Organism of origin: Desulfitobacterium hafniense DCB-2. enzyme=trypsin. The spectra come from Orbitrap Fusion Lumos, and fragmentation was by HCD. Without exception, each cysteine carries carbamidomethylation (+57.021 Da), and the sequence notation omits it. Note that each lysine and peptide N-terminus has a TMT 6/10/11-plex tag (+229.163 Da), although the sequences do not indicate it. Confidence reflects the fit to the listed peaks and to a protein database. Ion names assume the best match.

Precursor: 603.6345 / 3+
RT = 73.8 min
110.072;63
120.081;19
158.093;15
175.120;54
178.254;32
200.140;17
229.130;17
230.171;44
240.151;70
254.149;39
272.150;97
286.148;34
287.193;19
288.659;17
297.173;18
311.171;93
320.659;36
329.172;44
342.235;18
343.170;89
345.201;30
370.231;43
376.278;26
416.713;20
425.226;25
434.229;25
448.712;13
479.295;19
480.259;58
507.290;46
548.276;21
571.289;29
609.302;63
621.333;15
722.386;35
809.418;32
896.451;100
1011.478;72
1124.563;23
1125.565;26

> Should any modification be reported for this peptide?
Yep: oxidation on M2.

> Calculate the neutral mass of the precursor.
First m/z − 1.00728, then × 3: 1807.882 Da.

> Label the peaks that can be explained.
y1 = 175.120 | y4 = 480.259 | y5 = 609.302 | y6 = 722.386 | y7 = 809.418 | y8 = 896.451 | y9 = 1011.478 | y10 = 1124.563 | b1 = 287.193 | b2 = 434.229 | b3 = 571.289 | b3²⁺ = 286.148 | b4²⁺ = 343.170 | y1-NH3 = 158.093 | y2-NH3 = 229.130 | b2-CH4SO = 370.231 | b3-CH4SO = 507.290 | b4-CH4SO = 621.333 | b6-NH3²⁺ = 448.712 | immonium H = 110.072 | immonium F = 120.081 | intact tag = 230.171 | y10 isotope = 1125.565

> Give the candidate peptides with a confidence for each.
GM(+15.99)HNLDSSIESFAR - secure

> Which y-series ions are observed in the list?
y1, y4, y5, y6, y7, y8, y9 and y10.

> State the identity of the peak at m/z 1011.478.
m/z 1011.478 = y9; the last 9 residues (DSSIESFAR), charge 1+.